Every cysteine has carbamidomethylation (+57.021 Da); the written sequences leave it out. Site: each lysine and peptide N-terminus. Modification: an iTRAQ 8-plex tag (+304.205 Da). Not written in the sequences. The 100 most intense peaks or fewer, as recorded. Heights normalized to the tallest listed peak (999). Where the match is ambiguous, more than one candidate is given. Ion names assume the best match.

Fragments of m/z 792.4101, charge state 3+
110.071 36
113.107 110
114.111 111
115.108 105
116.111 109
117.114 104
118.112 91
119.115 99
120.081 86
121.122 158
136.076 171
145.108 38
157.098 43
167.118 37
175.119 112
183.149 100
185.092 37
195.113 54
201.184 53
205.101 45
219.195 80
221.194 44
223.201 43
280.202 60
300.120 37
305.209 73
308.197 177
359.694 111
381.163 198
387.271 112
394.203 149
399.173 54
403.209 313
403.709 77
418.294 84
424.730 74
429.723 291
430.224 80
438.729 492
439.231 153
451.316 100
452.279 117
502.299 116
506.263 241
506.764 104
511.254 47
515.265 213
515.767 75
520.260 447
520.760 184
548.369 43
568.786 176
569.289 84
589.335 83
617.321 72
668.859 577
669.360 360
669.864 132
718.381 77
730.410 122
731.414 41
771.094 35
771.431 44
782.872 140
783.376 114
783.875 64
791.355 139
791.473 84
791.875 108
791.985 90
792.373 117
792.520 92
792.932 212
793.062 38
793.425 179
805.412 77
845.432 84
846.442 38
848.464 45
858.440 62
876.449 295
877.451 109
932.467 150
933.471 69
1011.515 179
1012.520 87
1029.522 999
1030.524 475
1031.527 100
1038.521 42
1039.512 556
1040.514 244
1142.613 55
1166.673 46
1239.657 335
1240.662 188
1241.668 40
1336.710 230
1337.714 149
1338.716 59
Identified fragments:
y1 +R	175.119
y3 +LV	387.271
y4 +D	502.299
y5 +D	617.321
y6 +L	730.410
y7 +D	845.432
y8 +S	932.467
y9 +P	1029.522
y9^2	515.265
y10 +I	1142.613
y11 +P	1239.657
y12 +P	1336.710
y12^2	668.859
b1 +F	452.279
b2 +H	589.335
b3 +E	718.381
b3^2	359.694
b4 +S	805.412
b4^2	403.209
b5 +A	876.449
b5^2	438.729
b6 +Y	1039.512
b6^2	520.260
b7^2 +P	568.786
y9-H2O	1011.515
y9-H2O^2	506.263
b4-H2O^2	394.203
b5-H2O	858.440
b5-H2O^2	429.723
b6-H2O^2	511.254
internal PS-CO	157.098
internal PP-CO	167.118
internal PS	185.092
internal PP	195.113
internal PSD	300.120
internal PPI	308.197
immonium H	110.071
immonium Y	136.076
reporter	113.107
reporter	114.111
reporter	115.108
reporter	116.111
reporter	117.114
reporter	118.112
reporter	119.115
reporter	121.122
b4^2 isotope	403.709
b5-H2O^2 isotope	430.224
b5^2 isotope	439.231
y9-H2O^2 isotope	506.764
y9^2 isotope	515.767
b6^2 isotope	520.760
b7^2 isotope	569.289
y12^2 isotope	669.360
y12^2 2nd isotope	669.864
y6 isotope	731.414
y7 isotope	846.442
b5 isotope	877.451
y8 isotope	933.471
y9-H2O isotope	1012.520
y9 isotope	1030.524
y9 2nd isotope	1031.527
b6 isotope	1040.514
y11 isotope	1240.662
y11 2nd isotope	1241.668
y12 isotope	1337.714
y12 2nd isotope	1338.716
Interpretation: FHESAYPPIPSDLDDLVR
Confidence: firm
Other contenders: none in contention
Modifications: only the fixed ones
Formula: C101[13C]7H163N26[15N]O33
Monoisotopic mass: 2374.2112 Da
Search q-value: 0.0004
Source protein: glutamate synthase (ferredoxin) (GltX, B7GAZ5)
Organism: Phaeodactylum tricornutum

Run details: organism=Phaeodactylum tricornutum. Sample details: material: cells. Digestion was done with trypsin. Spectra were acquired on LTQ Orbitrap Velos.